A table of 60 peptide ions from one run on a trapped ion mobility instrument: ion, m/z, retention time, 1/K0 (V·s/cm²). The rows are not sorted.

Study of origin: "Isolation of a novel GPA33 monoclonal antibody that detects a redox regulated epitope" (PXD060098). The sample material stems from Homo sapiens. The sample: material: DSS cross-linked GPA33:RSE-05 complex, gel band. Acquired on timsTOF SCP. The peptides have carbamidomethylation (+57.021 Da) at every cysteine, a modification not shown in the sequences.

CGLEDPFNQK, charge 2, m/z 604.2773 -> 1/K0 0.907, RT 40.5 min
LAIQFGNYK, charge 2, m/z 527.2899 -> 1/K0 0.856, RT 46.1 min
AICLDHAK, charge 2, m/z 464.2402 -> 1/K0 0.816, RT 20.4 min
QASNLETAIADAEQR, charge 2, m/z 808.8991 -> 1/K0 1.026, RT 45.0 min
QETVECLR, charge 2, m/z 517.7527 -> 1/K0 0.835, RT 24.4 min
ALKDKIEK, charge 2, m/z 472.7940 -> 1/K0 0.837, RT 14.9 min
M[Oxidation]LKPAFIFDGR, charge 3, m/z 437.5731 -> 1/K0 0.786, RT 48.3 min
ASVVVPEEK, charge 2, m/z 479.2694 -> 1/K0 0.800, RT 26.4 min
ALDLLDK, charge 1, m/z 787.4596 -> 1/K0 1.334, RT 40.0 min
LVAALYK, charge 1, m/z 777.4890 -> 1/K0 1.347, RT 33.8 min
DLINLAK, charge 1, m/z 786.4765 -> 1/K0 1.338, RT 41.8 min
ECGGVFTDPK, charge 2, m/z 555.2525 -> 1/K0 0.884, RT 28.1 min
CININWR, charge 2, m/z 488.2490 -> 1/K0 0.830, RT 41.6 min
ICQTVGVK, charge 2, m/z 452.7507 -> 1/K0 0.805, RT 21.2 min
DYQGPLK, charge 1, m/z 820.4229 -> 1/K0 1.333, RT 24.5 min
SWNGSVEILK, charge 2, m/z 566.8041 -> 1/K0 0.885, RT 45.7 min
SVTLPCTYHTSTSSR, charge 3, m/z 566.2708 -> 1/K0 0.857, RT 30.8 min
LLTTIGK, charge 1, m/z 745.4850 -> 1/K0 1.321, RT 30.9 min
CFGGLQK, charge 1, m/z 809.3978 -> 1/K0 1.300, RT 25.1 min
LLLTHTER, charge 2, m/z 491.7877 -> 1/K0 0.905, RT 24.8 min
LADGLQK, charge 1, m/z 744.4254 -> 1/K0 1.285, RT 20.2 min
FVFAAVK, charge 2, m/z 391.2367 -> 1/K0 0.738, RT 42.8 min
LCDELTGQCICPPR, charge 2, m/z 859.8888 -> 1/K0 1.063, RT 41.3 min
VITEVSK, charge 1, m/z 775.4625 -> 1/K0 1.299, RT 18.9 min
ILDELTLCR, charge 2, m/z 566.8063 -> 1/K0 0.885, RT 47.5 min
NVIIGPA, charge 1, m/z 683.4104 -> 1/K0 1.201, RT 38.9 min
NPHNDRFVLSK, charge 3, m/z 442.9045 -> 1/K0 0.740, RT 24.7 min
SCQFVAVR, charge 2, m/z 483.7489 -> 1/K0 0.849, RT 30.3 min
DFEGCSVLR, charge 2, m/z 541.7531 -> 1/K0 0.856, RT 37.1 min
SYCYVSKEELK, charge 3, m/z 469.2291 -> 1/K0 0.785, RT 28.4 min
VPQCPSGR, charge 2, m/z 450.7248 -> 1/K0 0.782, RT 14.2 min
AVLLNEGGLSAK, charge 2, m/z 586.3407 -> 1/K0 0.904, RT 39.4 min
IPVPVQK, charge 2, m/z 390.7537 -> 1/K0 0.755, RT 28.6 min
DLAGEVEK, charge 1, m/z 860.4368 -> 1/K0 1.346, RT 25.3 min
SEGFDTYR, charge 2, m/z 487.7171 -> 1/K0 0.821, RT 25.7 min
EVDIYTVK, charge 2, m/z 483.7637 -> 1/K0 0.829, RT 34.7 min
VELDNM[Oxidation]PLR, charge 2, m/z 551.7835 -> 1/K0 0.866, RT 32.5 min
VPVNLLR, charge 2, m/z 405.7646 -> 1/K0 0.790, RT 39.3 min
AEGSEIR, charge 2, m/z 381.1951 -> 1/K0 0.753, RT 12.3 min
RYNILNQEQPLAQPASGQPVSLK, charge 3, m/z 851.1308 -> 1/K0 0.954, RT 48.3 min
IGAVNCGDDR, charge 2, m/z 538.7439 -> 1/K0 0.838, RT 17.9 min
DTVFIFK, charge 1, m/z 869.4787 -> 1/K0 1.367, RT 52.1 min
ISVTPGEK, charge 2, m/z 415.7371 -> 1/K0 0.748, RT 22.1 min
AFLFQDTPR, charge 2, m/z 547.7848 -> 1/K0 0.878, RT 47.3 min
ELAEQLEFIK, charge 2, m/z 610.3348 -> 1/K0 0.923, RT 53.2 min
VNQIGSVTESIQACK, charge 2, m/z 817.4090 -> 1/K0 1.055, RT 40.1 min
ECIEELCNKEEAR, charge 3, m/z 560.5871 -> 1/K0 0.847, RT 27.6 min
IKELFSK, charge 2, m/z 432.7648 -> 1/K0 0.784, RT 28.6 min
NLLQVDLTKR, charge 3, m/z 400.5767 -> 1/K0 0.724, RT 42.5 min
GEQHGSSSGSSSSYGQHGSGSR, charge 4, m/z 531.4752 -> 1/K0 0.816, RT 9.6 min
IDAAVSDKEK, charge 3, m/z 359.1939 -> 1/K0 0.711, RT 16.0 min
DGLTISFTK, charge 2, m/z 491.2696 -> 1/K0 0.824, RT 46.9 min
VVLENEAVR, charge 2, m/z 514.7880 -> 1/K0 0.846, RT 29.1 min
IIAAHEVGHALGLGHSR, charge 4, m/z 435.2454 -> 1/K0 0.773, RT 52.2 min
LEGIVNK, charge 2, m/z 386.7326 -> 1/K0 0.742, RT 24.3 min
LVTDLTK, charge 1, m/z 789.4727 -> 1/K0 1.325, RT 28.6 min
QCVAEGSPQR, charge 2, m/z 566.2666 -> 1/K0 0.856, RT 14.2 min
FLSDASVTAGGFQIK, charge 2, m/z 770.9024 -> 1/K0 1.013, RT 53.8 min
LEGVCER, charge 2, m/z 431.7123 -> 1/K0 0.773, RT 19.1 min
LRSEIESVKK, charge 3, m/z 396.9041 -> 1/K0 0.718, RT 18.8 min